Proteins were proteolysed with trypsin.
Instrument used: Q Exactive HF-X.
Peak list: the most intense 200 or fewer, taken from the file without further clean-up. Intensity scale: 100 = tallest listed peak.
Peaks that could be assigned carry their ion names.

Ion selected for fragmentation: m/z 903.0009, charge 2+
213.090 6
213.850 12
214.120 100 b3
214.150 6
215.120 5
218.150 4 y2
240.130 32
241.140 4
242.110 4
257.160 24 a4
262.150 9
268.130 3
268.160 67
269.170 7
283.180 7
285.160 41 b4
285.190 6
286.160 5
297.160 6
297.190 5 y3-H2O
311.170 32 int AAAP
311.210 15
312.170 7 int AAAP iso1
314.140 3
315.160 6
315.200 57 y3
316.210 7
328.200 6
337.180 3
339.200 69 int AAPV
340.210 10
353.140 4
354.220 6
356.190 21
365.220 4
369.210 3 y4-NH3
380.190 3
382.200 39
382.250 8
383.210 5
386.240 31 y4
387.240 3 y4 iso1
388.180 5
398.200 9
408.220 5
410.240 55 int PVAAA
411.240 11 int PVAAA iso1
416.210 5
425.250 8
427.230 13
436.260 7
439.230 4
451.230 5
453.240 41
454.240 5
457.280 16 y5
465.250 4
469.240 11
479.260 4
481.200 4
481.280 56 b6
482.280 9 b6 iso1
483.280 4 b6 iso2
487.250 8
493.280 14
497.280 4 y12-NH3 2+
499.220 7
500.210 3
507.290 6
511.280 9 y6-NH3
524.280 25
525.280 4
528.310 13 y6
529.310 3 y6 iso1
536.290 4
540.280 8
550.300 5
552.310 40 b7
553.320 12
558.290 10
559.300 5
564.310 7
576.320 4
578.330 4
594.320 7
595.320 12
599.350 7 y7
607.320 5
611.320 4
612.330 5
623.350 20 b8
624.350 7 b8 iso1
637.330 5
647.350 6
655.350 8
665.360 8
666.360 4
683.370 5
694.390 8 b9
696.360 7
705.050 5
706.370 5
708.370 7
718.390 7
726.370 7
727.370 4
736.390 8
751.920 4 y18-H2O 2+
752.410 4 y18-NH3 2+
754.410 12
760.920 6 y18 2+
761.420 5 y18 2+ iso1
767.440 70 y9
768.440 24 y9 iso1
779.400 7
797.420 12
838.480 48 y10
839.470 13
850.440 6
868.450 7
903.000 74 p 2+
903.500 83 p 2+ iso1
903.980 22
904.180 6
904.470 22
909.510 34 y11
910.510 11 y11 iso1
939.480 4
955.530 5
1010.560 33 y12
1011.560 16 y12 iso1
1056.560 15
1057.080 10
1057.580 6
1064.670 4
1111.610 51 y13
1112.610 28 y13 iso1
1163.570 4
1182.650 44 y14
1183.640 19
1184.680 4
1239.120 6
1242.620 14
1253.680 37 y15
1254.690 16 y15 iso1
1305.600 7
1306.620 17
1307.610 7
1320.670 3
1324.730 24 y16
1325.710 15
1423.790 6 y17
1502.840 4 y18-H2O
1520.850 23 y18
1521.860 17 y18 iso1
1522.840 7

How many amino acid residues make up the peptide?
Its length is 22 residues.

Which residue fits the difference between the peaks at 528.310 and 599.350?
Observed 71.040, residue mass 71.037, matched to alanine (A).

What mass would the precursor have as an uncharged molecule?
It comes to 1803.987 Da, via (m/z − 1.00728) × 2.

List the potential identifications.
AAAAPVAAATTAAPAAAAAPAK
Est. probability: 99%

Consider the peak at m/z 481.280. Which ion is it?
The m/z 481.280 peak is b6, meaning the first 6 residues (AAAAPV), charge 1+.